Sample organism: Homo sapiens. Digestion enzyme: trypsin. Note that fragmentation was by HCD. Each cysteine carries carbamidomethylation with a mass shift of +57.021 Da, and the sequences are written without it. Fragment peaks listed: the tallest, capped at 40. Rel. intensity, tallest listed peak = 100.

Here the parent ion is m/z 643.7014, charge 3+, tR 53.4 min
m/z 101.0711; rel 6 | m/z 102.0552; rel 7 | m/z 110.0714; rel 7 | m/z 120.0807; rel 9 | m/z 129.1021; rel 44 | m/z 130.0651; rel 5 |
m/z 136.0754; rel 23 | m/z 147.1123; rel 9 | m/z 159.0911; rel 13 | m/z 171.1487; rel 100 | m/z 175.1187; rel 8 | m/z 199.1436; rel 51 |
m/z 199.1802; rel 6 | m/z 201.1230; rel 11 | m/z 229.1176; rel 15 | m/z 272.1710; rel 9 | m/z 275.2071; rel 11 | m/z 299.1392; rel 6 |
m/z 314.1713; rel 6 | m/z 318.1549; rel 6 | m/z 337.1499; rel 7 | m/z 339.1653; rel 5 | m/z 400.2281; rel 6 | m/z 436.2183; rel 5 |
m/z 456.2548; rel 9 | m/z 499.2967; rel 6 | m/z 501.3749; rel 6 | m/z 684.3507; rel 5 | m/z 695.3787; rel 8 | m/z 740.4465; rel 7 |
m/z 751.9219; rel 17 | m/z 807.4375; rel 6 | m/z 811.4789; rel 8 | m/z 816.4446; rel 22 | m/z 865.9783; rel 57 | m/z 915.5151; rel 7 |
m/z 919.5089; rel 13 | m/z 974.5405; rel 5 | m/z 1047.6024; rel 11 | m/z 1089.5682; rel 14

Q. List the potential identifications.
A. VVVELENVKSESDLLKK
Certainty: confident, 99%

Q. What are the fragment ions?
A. 147.1123 (y1) | 275.2071 (y2) | 501.3749 (y4) | 919.5089 (y8) | 1047.6024 (y9) | 695.3787 (y12(2+)) | 751.9219 (y13(2+)) | 816.4446 (y14(2+)) | 865.9783 (y15(2+)) | 915.5151 (y16(2+)) | 199.1436 (b2) | 129.1021 (y1-18) | 807.4375 (y14-18(2+)) | 171.1487 (a2) | 201.1230 (internal VE-28) | 229.1176 (internal VE) | 102.0552 (E immonium)

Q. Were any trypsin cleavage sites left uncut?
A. 2, C-terminal to K9 and K16.